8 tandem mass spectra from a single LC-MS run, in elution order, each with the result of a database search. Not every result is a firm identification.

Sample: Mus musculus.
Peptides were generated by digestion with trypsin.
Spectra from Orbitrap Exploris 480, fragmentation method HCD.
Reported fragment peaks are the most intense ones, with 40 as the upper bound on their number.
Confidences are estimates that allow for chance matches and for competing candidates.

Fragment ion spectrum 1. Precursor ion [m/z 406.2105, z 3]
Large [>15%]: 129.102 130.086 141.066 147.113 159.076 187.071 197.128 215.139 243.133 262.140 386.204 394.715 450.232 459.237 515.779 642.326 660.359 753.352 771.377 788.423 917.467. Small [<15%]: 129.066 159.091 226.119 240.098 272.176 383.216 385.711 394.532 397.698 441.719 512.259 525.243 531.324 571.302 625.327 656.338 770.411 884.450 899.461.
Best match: GEIEQERIDK
ID confidence: more likely than not, 70%
Runners-up: GEIEQERLDK - less likely, 30%
These differ only by I and L, which have the same mass.
Neutral mass: 1215.610 Da
Peak identities under the best match: 147.113 is y1 +K, 262.140 is y2 +D, 531.324 is y4 +RI, 788.423 is y6 +QE, 394.715 is y6^2, 917.467 is y7 +E, 459.237 is y7^2, 515.779 is y8^2 +I, 187.071 is b2 +GE, 129.102 is y1-18, 130.086 is y1-17, 770.411 is y6-18, 385.711 is y6-18^2, 386.204 is y6-17^2, 899.461 is y7-18, 450.232 is y7-18^2, 159.076 is a2, 215.139 is internal EI-28, 243.133 is internal EI

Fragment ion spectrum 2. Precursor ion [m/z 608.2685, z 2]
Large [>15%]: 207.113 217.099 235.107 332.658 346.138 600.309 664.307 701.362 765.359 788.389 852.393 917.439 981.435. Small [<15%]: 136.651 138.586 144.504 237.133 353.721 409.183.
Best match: FSESTPM[+15.9949]GTSR
ID confidence: highly likely, 90%
Error: -1.1 ppm | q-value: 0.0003 | Organism: Mus musculus | Neutral mass: 1214.522 Da
Peak identities: 664.307 is y6, 332.658 is y6^2, 765.359 is y7 +T, 852.393 is y8 +S, 981.435 is y9 +E, 235.107 is b2 +FS, 600.309 is y6-64, 701.362 is y7-64, 788.389 is y8-64, 917.439 is y9-64, 217.099 is b2-18, 346.138 is b3-18, 207.113 is a2

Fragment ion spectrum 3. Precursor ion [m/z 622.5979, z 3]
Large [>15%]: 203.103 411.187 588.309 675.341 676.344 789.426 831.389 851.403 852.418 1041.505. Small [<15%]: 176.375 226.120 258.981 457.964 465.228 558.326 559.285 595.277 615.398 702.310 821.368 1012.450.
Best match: QYHEQEETPEMM[+15.9949]AAR
ID confidence: less likely, 30%
Runners-up: QYHEQEETPEM[+15.9949]MAAR - less likely, 30%
Positional isomers that this scan does not fully resolve.
Neutral mass: 1864.772 Da
Peak identities under the best match: 595.277 is y5, 821.368 is y7 +PE, 411.187 is y7^2

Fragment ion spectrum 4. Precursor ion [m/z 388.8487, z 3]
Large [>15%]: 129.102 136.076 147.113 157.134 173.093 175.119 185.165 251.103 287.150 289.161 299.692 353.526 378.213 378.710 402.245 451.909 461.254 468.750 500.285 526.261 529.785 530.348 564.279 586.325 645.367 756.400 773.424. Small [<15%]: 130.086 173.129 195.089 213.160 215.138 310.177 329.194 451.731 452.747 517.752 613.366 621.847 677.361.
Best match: FRYDDGTYK
ID confidence: highly likely, 90%
Error: -0.4 ppm | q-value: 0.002 | Organism: Mus musculus | Neutral mass: 1163.524 Da
Peak identities: 147.113 is y1 +K, 310.177 is y2 +Y, 129.102 is y1-18, 130.086 is y1-17, 287.150 is b2-17, 136.076 is imm Y

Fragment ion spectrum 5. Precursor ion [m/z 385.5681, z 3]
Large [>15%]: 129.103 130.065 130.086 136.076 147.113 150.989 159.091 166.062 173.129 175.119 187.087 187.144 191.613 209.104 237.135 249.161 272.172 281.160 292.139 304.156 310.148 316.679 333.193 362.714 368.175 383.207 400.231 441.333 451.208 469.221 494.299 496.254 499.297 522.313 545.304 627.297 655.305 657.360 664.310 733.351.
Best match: GKTPLIAAVER
ID confidence: more likely than not, 75%
Neutral mass: 1153.682 Da
Peak identities: 175.119 is y1 +R, 304.156 is y2 +E, 545.304 is y5 +AAV, 249.161 is b5^2

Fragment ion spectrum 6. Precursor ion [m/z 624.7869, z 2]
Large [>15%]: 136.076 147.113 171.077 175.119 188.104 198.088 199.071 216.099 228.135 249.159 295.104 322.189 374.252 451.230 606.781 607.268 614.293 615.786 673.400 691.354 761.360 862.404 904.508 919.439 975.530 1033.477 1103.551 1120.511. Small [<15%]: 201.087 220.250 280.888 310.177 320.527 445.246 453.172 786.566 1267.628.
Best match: QSNGTFYEFR
ID confidence: almost certain, 99%
Error: +1.7 ppm | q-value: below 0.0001 | Organism: Mus musculus | Neutral mass: 1247.559 Da
Peak identities: 175.119 is y1 +R, 322.189 is y2 +F, 451.230 is y3 +E, 614.293 is y4 +Y, 761.360 is y5 +F, 862.404 is y6 +T, 919.439 is y7 +G, 1033.477 is y8 +N, 1120.511 is y9 +S, 216.099 is b2 +QS, 198.088 is b2-18, 199.071 is b2-17, 188.104 is a2, 615.786 is prec-18^2, 136.076 is imm Y

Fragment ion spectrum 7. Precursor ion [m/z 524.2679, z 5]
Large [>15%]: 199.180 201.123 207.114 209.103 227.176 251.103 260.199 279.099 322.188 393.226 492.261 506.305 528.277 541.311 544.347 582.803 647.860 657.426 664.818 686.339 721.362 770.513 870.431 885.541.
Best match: AHLALEEDLNSEIQALDDVHKEK
ID confidence: highly likely, 90%
Error: -0.0 ppm | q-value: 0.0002 | Organism: Mus musculus | Neutral mass: 2616.303 Da
Peak identities: 541.311 is y4, 870.431 is y7 +DDV, 492.261 is y8^2 +L, 209.103 is b2 +AH, 322.188 is b3 +L, 393.226 is b4 +A, 506.305 is b5 +L, 582.803 is y10-18^2
Another precursor seems to contribute: YDIIGNILK (2+), giving 260.199 is y2, 279.099 is b2, 544.347 is y5, 657.426 is y6, 770.513 is y7, 885.541 is y8

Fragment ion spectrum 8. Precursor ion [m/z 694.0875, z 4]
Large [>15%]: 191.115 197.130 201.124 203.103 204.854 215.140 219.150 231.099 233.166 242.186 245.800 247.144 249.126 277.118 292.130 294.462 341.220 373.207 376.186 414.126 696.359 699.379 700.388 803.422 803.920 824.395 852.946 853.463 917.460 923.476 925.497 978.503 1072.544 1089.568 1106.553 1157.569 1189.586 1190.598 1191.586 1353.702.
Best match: TEFISSMEGFKYPVYAVQWHPEK
ID confidence: highly likely, 90%
Error: -1.8 ppm | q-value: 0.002 | Organism: Mus musculus | Neutral mass: 2772.321 Da
Peak identities: 373.207 is y3 +PEK, 696.359 is y5 +WH, 824.395 is y6 +Q, 923.476 is y7 +V, 1157.569 is y9 +YA, 1353.702 is y11 +PV, 231.099 is b2 +TE, 1189.586 is y20-18^2, 203.103 is a2